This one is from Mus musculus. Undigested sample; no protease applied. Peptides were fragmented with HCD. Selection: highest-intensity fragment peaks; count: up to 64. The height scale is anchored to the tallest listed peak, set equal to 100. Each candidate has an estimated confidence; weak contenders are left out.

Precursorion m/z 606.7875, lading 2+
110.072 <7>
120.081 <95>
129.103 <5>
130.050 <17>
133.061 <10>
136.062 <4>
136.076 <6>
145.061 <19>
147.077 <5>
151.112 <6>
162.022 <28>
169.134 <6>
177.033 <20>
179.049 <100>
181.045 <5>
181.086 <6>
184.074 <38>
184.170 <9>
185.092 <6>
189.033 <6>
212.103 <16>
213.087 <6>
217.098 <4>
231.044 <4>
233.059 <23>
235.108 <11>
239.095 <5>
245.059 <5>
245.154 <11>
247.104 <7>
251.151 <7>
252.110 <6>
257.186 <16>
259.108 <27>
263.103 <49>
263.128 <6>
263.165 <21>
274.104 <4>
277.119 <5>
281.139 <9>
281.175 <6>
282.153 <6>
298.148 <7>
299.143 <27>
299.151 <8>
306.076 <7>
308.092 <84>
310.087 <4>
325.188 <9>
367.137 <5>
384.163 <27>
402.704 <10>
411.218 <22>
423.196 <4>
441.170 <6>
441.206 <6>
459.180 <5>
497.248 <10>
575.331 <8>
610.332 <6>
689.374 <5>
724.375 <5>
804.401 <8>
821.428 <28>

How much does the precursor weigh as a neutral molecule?
1211.560 Da, the result of (m/z minus 1.00728) times 2.

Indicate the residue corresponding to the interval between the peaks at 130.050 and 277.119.
The gap amounts to 147.069; the matching residue is phenylalanine (F) at residue mass 147.068.

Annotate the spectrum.
133.061,y1
247.104,y2
384.163,y3
497.248,y4
610.332,y5
724.375,y6
821.428,y7
411.218,y7++
130.050,b1
277.119,b2
367.137,y3-NH3
804.401,y7-NH3
402.704,y7-NH3++
259.108,b2-H2O
325.188,internal PNL
575.331,internal PNLLH
689.374,internal PNLLHN
110.072,H immonium
120.081,F immonium

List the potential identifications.
1. [Acetyl]-SFDPNLLHNN	99%

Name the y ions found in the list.
y1, y2, y3, y4, y5, y6 and y7.

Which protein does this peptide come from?
Cold shock domain-containing protein E1 (Csde1, Q91W50), residues 2 to 11.

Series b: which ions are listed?
b1 and b2.

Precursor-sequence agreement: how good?
The calculated m/z equals 606.7858; accordingly, the error equals +2.8 ppm.